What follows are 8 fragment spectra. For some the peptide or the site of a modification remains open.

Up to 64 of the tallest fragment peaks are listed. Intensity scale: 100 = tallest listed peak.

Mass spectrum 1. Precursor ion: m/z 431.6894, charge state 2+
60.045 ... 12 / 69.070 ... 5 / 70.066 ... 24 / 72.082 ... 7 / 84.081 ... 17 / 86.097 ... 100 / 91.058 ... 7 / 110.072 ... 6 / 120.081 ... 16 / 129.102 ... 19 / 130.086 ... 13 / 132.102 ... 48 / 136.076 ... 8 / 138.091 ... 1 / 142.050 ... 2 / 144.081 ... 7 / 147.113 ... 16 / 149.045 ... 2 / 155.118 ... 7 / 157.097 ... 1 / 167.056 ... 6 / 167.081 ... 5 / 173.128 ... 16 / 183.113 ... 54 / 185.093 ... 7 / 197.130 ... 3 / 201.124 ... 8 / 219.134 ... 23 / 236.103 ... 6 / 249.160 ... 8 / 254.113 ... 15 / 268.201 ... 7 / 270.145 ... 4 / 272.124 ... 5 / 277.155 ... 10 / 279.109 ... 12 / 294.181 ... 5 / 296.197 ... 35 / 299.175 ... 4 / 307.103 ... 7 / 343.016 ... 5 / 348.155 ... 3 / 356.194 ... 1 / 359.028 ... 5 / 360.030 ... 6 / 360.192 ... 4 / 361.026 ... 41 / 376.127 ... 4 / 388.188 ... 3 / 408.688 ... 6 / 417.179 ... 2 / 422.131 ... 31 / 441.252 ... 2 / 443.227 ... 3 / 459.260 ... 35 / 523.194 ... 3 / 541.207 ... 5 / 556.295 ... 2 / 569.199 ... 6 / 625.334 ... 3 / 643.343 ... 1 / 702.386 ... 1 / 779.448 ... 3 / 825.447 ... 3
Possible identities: not identified

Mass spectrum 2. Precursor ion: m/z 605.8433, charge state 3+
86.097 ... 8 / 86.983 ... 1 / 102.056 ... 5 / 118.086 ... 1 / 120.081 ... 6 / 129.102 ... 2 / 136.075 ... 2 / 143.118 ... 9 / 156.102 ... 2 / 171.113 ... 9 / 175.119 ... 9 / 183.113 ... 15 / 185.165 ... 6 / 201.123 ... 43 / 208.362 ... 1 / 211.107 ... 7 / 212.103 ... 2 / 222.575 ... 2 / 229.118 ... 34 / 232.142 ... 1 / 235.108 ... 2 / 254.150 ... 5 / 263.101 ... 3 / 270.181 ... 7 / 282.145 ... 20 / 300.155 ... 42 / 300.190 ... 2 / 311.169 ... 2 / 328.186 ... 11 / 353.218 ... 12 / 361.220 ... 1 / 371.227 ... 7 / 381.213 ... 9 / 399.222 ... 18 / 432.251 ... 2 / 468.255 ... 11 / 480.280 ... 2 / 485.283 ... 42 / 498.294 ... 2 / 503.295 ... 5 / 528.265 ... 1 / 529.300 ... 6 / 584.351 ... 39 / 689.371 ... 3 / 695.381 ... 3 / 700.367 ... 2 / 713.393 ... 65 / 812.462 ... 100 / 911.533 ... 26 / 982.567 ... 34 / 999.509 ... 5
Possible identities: none found

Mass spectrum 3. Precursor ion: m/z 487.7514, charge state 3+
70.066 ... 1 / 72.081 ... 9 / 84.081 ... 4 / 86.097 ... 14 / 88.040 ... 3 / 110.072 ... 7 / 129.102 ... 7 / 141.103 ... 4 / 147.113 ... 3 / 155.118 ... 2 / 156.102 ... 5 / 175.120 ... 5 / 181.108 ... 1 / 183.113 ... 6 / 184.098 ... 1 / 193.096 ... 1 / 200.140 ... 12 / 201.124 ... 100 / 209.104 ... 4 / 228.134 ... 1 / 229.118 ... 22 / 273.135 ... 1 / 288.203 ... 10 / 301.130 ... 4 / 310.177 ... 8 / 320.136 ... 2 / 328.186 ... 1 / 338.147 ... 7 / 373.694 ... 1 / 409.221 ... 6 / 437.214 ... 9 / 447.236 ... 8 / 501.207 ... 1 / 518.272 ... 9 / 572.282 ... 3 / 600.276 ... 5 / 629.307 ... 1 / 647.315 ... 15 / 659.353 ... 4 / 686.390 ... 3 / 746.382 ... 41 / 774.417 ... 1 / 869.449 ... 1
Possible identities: no reliable match

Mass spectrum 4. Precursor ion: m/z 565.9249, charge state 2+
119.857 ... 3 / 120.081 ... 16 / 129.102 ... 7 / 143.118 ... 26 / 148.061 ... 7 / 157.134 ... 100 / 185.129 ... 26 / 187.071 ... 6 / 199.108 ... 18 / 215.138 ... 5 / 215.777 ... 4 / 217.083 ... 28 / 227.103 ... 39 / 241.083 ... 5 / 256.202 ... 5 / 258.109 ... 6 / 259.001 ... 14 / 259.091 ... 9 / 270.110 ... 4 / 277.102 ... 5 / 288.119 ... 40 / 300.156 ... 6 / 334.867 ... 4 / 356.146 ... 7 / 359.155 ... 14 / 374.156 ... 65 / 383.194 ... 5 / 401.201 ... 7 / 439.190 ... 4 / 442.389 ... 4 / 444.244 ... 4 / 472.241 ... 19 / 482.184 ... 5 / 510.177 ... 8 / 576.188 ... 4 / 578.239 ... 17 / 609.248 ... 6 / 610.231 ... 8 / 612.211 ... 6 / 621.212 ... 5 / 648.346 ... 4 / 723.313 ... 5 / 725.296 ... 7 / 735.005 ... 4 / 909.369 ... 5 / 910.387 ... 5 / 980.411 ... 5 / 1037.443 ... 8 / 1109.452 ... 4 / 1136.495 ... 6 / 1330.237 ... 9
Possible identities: none found

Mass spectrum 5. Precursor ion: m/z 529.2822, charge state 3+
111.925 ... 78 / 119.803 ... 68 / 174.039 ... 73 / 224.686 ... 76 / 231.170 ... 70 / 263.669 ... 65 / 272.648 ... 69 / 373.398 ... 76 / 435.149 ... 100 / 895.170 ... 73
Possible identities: not identified

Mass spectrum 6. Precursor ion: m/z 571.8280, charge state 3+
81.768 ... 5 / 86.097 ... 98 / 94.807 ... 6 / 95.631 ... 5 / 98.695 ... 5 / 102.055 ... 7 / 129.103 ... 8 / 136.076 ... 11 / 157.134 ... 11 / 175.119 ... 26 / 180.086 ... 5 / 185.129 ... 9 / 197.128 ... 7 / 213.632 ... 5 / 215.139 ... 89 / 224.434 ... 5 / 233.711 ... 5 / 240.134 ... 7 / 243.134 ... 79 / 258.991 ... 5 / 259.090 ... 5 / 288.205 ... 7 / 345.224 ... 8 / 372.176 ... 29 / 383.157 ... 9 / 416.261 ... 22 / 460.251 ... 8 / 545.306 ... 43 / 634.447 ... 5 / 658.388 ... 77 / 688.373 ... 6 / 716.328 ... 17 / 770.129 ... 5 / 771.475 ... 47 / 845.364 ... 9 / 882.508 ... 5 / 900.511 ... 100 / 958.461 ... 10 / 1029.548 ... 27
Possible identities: not identified

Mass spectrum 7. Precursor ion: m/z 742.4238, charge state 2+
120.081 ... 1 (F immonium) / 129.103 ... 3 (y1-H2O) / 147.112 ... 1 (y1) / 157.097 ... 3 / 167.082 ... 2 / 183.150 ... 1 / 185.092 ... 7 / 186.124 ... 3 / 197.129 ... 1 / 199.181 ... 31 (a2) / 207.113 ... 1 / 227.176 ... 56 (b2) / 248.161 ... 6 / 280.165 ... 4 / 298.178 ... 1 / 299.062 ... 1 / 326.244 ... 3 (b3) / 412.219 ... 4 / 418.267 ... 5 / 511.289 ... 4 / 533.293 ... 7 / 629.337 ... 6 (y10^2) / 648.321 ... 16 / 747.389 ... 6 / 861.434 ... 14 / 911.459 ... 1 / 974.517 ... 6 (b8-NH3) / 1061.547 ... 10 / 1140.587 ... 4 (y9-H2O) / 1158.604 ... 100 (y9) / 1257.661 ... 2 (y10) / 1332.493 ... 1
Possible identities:
- IIVSMQRYAKFK - 30%

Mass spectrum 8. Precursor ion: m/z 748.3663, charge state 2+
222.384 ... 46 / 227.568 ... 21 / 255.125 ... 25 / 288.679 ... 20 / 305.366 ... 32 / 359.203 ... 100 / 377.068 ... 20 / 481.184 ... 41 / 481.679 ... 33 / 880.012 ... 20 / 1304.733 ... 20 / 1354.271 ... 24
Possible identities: unassigned

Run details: The origin of the sample is Verticillium dahliae JR2. Proteolysis was carried out with trypsin. MS used: Q Exactive HF. Fragment peaks have been charge-reduced to 1+ wherever their charge could be determined.